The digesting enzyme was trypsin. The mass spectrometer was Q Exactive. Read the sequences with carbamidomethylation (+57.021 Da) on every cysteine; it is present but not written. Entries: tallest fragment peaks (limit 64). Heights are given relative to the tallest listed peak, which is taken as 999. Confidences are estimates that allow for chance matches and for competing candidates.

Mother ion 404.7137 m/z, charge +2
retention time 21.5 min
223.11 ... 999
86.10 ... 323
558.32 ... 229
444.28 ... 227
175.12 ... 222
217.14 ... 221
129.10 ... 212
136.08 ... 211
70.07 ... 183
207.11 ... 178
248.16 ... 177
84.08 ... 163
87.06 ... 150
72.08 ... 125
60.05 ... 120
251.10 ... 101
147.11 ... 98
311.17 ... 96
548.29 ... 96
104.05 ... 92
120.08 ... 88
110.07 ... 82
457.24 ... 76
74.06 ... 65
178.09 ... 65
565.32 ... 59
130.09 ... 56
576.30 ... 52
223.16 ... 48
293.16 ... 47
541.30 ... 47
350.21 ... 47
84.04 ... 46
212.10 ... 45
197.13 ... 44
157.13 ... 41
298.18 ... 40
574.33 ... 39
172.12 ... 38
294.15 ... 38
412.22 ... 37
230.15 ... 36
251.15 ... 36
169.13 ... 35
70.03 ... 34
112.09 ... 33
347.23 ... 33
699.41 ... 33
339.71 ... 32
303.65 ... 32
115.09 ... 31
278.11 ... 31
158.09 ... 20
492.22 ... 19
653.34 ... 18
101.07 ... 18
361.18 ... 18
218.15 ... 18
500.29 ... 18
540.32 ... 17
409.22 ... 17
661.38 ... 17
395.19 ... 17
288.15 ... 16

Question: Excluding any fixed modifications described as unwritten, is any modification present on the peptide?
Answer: The answer is no.

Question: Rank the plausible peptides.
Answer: SYNPVTK
Conf.: 0.99

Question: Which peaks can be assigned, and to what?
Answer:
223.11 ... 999 [a(2)]
86.10 ... 323 [none]
558.32 ... 229 [y(5)]
444.28 ... 227 [y(4)]
175.12 ... 222 [none]
217.14 ... 221 [none]
129.10 ... 212 [y(1)-H2O]
136.08 ... 211 [immonium Y]
70.07 ... 183 [immonium P]
207.11 ... 178 [none]
248.16 ... 177 [y(2)]
84.08 ... 163 [immonium K-NH3]
87.06 ... 150 [immonium N]
72.08 ... 125 [immonium V]
60.05 ... 120 [a(1)]
251.10 ... 101 [b(2)]
147.11 ... 98 [y(1)]
311.17 ... 96 [int(NPV)]
548.29 ... 96 [none]
104.05 ... 92 [none]
120.08 ... 88 [none]
110.07 ... 82 [none]
457.24 ... 76 [none]
74.06 ... 65 [immonium T]
178.09 ... 65 [none]
565.32 ... 59 [none]
130.09 ... 56 [y(1)-NH3]
576.30 ... 52 [none]
223.16 ... 48 [none]
293.16 ... 47 [none]
541.30 ... 47 [y(5)-NH3]
350.21 ... 47 [none]
84.04 ... 46 [none]
212.10 ... 45 [int(NP)]
197.13 ... 44 [int(PV)]
157.13 ... 41 [none]
298.18 ... 40 [int(PVT)]
574.33 ... 39 [none]
172.12 ... 38 [none]
294.15 ... 38 [none]
412.22 ... 37 [int(NPVT)]
230.15 ... 36 [y(2)-H2O]
251.15 ... 36 [none]
169.13 ... 35 [int(PV-CO)]
70.03 ... 34 [none]
112.09 ... 33 [none]
347.23 ... 33 [y(3)]
699.41 ... 33 [none]
339.71 ... 32 [none]
303.65 ... 32 [none]
115.09 ... 31 [none]
278.11 ... 31 [int(YN)]
158.09 ... 20 [none]
492.22 ... 19 [none]
653.34 ... 18 [none]
101.07 ... 18 [none]
361.18 ... 18 [none]
218.15 ... 18 [none]
500.29 ... 18 [none]
540.32 ... 17 [none]
409.22 ... 17 [none]
661.38 ... 17 [none]
395.19 ... 17 [none]
288.15 ... 16 [none]

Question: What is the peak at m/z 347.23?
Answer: m/z 347.23 represents y(3), namely the last 3 residues (VTK), charge 1+.